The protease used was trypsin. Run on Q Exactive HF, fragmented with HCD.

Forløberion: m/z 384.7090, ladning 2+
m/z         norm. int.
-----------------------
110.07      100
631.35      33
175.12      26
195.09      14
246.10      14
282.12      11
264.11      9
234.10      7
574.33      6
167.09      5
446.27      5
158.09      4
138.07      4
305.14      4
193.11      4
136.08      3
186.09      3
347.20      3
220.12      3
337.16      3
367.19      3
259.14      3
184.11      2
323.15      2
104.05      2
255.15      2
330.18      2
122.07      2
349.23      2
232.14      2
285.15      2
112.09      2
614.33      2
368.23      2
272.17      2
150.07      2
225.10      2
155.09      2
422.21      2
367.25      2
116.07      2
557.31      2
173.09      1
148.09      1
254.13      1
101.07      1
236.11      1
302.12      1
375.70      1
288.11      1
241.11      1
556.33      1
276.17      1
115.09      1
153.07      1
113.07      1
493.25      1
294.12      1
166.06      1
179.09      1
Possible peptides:
  HGQVATR: 99%
Mods: none
Elemental formula: C31H53N13O10
Theoretical neutral mass: 767.4038 Da
Mass error: -0.5 ppm
Backbone bonds with an ion: 6 of 6
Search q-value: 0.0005
Specificity: one end was not made by the enzyme
Order taken from the database: none
Fragment assignments:
175.12 → y1
276.17 → y2
347.20 → y3
446.27 → y4
574.33 → y5
631.35 → y6
195.09 → b2
323.15 → b3
422.21 → b4
493.25 → b5
158.09 → y1-NH3
259.14 → y2-NH3
330.18 → y3-NH3
556.33 → y5-H2O
557.31 → y5-NH3
614.33 → y6-NH3
305.14 → b3-H2O
167.09 → a2
375.70 → precursor-H2O++
173.09 → int AT
186.09 → int GQ
285.15 → int GQV
101.07 → Imm-Q
110.07 → Imm-H
112.09 → Imm-R-NH3